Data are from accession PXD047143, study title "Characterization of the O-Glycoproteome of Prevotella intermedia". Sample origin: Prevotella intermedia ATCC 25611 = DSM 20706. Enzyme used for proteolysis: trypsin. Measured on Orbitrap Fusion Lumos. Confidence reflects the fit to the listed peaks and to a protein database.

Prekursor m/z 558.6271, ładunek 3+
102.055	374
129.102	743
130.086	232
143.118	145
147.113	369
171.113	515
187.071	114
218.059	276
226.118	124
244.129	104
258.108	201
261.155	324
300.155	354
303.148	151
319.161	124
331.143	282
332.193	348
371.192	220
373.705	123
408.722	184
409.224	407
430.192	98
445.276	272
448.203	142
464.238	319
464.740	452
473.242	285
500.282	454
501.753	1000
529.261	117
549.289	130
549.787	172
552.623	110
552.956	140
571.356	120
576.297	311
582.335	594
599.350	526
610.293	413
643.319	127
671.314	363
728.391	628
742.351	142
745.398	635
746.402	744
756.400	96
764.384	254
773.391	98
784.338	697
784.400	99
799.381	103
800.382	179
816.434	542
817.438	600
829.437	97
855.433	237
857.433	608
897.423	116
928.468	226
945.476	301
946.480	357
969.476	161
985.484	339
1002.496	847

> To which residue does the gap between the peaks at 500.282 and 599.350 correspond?
Gap 99.068: valine (V), residue mass 99.068.

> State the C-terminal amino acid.
K (lysine).

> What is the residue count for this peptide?
It has 15 residues.

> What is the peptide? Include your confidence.
RLETVEEAGIKEGDK
Assignment confidence: almost certain, 99%

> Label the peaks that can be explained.
102.06 -> imm. E, 129.10 -> y1-H2O, 130.09 -> y1-NH3, 147.11 -> y1, 187.07 -> internal EG, 244.13 -> y2-H2O, 258.11 -> internal EAG, 319.16 -> y3, 373.71 -> y7²⁺, 409.22 -> y8²⁺, 430.19 -> y4-H2O, 448.20 -> y4, 464.74 -> b8²⁺, 500.28 -> b4, 529.26 -> y10-H2O²⁺, 549.79 -> b10²⁺, 552.62 -> precursor-H2O³⁺, 552.96 -> precursor-NH3³⁺, 571.36 -> a5, 576.30 -> y5, 599.35 -> b5, 728.39 -> b6, 746.40 -> y7, 764.38 -> b14²⁺, 817.44 -> y8, 829.44 -> a7, 857.43 -> b7, 928.47 -> b8, 946.48 -> y9, 985.48 -> b9
Probably co-isolated: LGEAYHLANK [z=2] - 171.11 -> b2, 261.16 -> y2, 300.16 -> b3, 332.19 -> y3, 371.19 -> b4, 445.28 -> y4, 582.34 -> y5, 671.31 -> b6, 745.40 -> y6, 784.40 -> b7, 816.43 -> y7, 855.43 -> b8, 945.48 -> y8, 969.48 -> b9, 1002.50 -> y9